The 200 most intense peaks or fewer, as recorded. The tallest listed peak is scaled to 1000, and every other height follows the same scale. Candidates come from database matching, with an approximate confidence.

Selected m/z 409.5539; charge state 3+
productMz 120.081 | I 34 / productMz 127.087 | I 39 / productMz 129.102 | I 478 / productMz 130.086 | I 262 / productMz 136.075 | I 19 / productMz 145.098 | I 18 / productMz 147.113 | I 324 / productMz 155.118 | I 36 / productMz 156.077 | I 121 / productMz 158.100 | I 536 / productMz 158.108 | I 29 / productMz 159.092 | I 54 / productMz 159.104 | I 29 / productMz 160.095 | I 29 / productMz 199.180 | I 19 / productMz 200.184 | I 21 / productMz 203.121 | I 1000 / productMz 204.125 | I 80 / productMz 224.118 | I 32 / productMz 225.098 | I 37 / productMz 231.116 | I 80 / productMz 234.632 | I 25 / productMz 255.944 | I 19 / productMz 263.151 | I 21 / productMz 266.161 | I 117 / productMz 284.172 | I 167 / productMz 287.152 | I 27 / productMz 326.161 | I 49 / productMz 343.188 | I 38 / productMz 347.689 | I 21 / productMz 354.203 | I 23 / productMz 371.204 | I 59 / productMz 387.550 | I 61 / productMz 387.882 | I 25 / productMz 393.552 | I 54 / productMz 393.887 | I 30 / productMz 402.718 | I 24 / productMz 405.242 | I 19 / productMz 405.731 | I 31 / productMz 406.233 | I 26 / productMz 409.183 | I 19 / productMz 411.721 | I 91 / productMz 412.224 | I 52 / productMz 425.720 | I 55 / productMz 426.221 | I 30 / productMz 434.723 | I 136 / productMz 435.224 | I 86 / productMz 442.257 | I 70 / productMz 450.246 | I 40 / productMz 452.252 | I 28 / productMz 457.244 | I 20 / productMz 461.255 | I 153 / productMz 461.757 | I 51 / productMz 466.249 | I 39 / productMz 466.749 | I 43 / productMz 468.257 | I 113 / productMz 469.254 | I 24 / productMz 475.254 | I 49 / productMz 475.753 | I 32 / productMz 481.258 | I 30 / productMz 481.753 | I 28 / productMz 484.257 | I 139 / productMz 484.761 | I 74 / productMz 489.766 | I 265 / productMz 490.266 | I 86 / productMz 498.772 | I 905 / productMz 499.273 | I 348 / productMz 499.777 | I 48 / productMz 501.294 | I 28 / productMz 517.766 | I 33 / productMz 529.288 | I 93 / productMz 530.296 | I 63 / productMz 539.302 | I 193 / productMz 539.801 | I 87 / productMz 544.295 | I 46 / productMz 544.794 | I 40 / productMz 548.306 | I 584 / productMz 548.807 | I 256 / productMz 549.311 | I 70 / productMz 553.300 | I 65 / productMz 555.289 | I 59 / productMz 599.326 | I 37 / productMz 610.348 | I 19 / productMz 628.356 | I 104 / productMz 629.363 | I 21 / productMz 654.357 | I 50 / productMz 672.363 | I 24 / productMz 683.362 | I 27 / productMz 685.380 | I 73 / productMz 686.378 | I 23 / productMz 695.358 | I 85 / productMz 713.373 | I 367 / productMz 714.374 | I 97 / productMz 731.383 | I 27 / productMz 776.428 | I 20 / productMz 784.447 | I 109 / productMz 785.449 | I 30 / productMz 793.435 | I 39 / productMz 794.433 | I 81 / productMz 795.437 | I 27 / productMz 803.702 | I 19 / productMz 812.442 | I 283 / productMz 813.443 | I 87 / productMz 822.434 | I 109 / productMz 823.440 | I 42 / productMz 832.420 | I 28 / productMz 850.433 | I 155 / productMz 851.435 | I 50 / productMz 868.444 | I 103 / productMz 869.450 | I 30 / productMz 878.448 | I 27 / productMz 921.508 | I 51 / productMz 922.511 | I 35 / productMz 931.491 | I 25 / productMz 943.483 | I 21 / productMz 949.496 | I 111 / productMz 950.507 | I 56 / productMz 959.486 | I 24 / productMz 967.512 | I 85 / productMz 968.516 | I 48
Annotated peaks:
m/z 129.102: y1-H2O
m/z 130.086: y1-NH3
m/z 147.113: y1
m/z 159.092: imm W
m/z 203.121: a2
m/z 204.125: a2 M+1
m/z 225.098: internal-SH
m/z 231.116: b2
m/z 234.632: y4++
m/z 266.161: y2-H2O
m/z 284.172: y2
m/z 287.152: b4++
m/z 343.188: internal-WR
m/z 371.204: y3
m/z 405.731: y7++
m/z 406.233: y7++ M+1
m/z 409.183: internal-SPSH
m/z 442.257: internal-VWR
m/z 450.246: y4-H2O
m/z 468.257: y4
m/z 489.766: y8-H2O++
m/z 490.266: y8-H2O++ M+1
m/z 498.772: y8++
m/z 499.273: y8++ M+1
m/z 499.777: y8++ M+2
m/z 529.288: internal-WRVS
m/z 530.296: internal-WRVS M+1
m/z 539.302: y9-H2O++
m/z 539.801: y9-H2O++ M+1
m/z 548.306: y9++
m/z 548.807: y9++ M+1
m/z 549.311: y9++ M+2
m/z 555.289: y5
m/z 654.357: y6
m/z 672.363: b5
m/z 793.435: y7-NH3
m/z 943.483: b8
Suggested sequence: MVWRVSPSHK
P(correct): 99%
Mods: none
Calculated monoisotopic mass: 1225.6390 Da
Precursor mass error: +0.7 ppm
Explained intensity: 55%
Backbone bonds with an ion: 9 of 9
Species: Trichoplusia ni
Order not shown by the fragments: none

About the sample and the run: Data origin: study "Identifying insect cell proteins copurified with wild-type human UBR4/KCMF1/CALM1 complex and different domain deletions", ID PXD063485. The specimen is from Trichoplusia ni. Recorded for this sample: strain: High Five cells; material: purified recombinant human UBR4/KCMF1/CALM1 complex with copurified insect proteins; extract: HisTrap affinity and size-exclusion purification. The protease used was trypsin. Peptides were fragmented with HCD and the spectra were recorded on Orbitrap Exploris 480.